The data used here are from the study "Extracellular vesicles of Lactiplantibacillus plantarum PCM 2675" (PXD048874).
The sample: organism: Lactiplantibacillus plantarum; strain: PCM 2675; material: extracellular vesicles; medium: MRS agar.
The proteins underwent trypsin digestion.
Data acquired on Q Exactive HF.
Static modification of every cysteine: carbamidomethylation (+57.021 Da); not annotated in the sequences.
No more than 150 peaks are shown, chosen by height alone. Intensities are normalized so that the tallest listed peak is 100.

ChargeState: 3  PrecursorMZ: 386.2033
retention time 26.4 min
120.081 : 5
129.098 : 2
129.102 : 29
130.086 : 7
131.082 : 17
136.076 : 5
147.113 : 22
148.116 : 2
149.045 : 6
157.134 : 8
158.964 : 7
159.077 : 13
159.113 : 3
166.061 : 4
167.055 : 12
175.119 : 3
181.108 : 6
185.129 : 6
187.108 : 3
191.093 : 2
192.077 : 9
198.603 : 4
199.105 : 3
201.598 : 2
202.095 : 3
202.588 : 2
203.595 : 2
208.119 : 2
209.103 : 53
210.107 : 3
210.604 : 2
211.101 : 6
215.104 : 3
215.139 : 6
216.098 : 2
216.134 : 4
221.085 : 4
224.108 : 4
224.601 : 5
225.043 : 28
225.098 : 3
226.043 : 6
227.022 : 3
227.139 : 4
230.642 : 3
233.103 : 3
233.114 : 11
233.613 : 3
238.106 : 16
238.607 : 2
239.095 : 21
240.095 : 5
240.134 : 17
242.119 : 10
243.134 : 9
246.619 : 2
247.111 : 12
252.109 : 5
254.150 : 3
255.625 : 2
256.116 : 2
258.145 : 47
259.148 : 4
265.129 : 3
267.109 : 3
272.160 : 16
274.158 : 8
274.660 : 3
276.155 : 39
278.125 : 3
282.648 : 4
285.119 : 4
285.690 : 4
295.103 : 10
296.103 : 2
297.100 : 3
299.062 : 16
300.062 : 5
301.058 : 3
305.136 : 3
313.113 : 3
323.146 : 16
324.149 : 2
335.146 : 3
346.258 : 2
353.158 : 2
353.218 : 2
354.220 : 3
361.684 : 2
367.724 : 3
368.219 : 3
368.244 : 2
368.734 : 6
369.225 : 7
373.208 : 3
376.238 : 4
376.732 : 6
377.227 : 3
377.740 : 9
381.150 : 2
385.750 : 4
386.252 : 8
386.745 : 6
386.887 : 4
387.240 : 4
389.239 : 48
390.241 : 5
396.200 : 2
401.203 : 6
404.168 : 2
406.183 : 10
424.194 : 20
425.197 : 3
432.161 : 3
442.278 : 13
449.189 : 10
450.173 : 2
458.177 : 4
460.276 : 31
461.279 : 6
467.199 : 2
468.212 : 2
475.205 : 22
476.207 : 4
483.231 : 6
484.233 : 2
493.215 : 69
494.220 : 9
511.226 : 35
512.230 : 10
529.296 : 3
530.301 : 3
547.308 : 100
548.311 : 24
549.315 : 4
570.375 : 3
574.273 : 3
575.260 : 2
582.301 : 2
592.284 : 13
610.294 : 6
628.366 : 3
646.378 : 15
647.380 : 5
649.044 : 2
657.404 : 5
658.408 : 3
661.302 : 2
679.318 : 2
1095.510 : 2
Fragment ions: 129.102 y1-H2O, 130.086 y1-NH3, 131.082 int(SA-CO), 147.113 y1, 148.116 y1 13C, 157.134 int(AI-CO), 159.077 int(SA), 159.113 int(SV-CO), 181.108 a2, 185.129 int(AI), 187.108 int(SV), 191.093 b2-H2O, 203.595 b4-H2O 2+, 209.103 b2, 210.107 b2 13C, 215.139 int(IE-CO), 216.098 int(NT), 230.642 y4 2+, 243.134 int(IE), 247.111 b5-H2O 2+, 252.109 int(HN), 254.150 int(SAI-H2O), 256.116 b5 2+, 258.145 y2-H2O, 259.148 y2-H2O 13C, 272.160 int(SAI), 274.158 y5 2+, 274.660 y5 2+ 13C, 276.155 y2, 305.136 b3-H2O, 323.146 b3, 324.149 b3 13C, 335.146 int(HNT-H2O), 353.158 int(HNT), 389.239 y3, 390.241 y3 13C, 396.200 a4, 401.203 int(SAIE), 406.183 b4-H2O, 424.194 b4, 425.197 b4 13C, 460.276 y4, 461.279 y4 13C, 483.231 a5, 484.233 a5 13C, 493.215 b5-H2O, 494.220 b5-H2O 13C, 511.226 b5, 512.230 b5 13C, 529.296 y5-H2O, 547.308 y5, 548.311 y5 13C, 549.315 y5 13C2, 582.301 a6, 592.284 b6-H2O, 610.294 b6, 628.366 y6-H2O, 646.378 y6, 647.380 y6 13C, 679.318 b7-H2O
Suggested sequence: AHNTSVSAIEK [99%]
Modified residues: none
Calculated mass: 1155.5884 Da
Matched intensity: 63%
Cleavages seen: 9 of 10
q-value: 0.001
Precursor neutral mass: 1155.588 Da
Order not shown by the fragments: A1-H2